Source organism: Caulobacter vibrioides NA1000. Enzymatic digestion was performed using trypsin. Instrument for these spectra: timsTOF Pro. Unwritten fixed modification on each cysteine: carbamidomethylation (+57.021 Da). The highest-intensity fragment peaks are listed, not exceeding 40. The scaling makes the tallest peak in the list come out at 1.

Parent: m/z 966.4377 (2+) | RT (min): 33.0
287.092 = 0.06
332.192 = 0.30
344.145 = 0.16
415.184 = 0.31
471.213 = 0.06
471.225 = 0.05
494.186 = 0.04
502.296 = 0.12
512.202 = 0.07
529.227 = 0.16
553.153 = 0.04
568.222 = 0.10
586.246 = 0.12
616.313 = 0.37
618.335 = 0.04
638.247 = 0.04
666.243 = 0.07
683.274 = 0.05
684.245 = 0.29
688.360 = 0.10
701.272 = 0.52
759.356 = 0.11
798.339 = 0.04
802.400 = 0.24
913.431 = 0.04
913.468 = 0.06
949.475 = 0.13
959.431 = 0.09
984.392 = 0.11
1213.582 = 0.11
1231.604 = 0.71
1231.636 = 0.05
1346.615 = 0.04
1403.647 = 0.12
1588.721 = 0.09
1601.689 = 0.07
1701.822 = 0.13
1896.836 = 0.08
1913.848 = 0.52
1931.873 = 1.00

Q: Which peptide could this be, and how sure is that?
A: DDLANGDPGQFNADGLGAGK [firm, 99%]

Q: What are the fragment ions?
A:
- y4, 332.192
- y6 +GL, 502.296
- y8 +AD, 688.360
- y9 +N, 802.400
- y10 +F, 949.475
- y13 +PGQ, 1231.604
- y13(2+), 616.313
- y14 +D, 1346.615
- y15 +G, 1403.647
- y16(2+) +N, 759.356
- y17 +A, 1588.721
- y18 +L, 1701.822
- b3 +DDL, 344.145
- b4 +A, 415.184
- b5 +N, 529.227
- b6 +G, 586.246
- b7 +D, 701.272
- b8 +P, 798.339
- y13-18, 1213.582
- b5-17, 512.202
- b7-18, 683.274
- b7-17, 684.245
- precursor, 1931.873

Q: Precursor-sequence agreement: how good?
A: The theoretical m/z is 966.4401, which gives an error of -2.5 ppm.

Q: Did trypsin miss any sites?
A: The peptide contains none.

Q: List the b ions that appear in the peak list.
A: b3, b4, b5, b6, b7 and b8.

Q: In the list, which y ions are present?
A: y4, y6, y8, y9, y10, y13, y14, y15, y16, y17 and y18.